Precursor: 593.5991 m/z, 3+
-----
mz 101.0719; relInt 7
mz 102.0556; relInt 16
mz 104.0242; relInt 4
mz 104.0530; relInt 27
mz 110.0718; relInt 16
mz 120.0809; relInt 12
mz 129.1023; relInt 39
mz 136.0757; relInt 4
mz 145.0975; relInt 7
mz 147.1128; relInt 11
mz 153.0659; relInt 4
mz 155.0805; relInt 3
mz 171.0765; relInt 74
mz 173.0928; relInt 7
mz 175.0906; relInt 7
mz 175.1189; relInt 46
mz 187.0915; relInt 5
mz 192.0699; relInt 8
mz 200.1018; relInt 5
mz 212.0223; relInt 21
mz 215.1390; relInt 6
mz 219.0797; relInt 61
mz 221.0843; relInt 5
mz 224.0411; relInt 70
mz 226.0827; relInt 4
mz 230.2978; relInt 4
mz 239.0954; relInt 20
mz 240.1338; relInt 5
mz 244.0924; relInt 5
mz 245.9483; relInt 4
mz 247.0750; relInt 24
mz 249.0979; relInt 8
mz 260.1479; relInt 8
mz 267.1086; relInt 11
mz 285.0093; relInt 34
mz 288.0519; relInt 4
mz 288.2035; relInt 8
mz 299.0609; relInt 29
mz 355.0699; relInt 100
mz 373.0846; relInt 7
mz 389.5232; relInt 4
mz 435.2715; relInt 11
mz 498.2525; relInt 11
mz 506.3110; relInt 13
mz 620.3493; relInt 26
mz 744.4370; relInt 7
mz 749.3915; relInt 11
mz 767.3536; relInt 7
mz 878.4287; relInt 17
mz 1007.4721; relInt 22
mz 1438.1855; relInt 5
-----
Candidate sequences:
1. DMMKEHEEENAFLR (confidence 0.99)
Modified residues: none; Elemental formula: C74H115N21O26S2; Theoretical neutral mass: 1777.7764 Da; Precursor mass error: -0.5 ppm; Intensity explained: 36%; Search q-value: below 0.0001; Observed mass: 1777.775 Da; Order taken from the database: D1-M2, M3-H6
Marked peaks: E immonium (102.0556) | M immonium (104.0530) | H immonium (110.0718) | F immonium (120.0809) | y1 (175.1189) | a2 (219.0797) | b2 (247.0750) | y2 (288.2035) | y3 (435.2715) | y4 (506.3110) | y5 (620.3493) | y6 (749.3915) | y7 (878.4287) | y8 (1007.4721)

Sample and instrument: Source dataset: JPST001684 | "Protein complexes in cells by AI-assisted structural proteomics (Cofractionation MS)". The material is from Bacillus subtilis subsp. subtilis str. 168. Sample details: strain: 168. Peptides were produced with trypsin as the protease. Spectrometer: Q Exactive.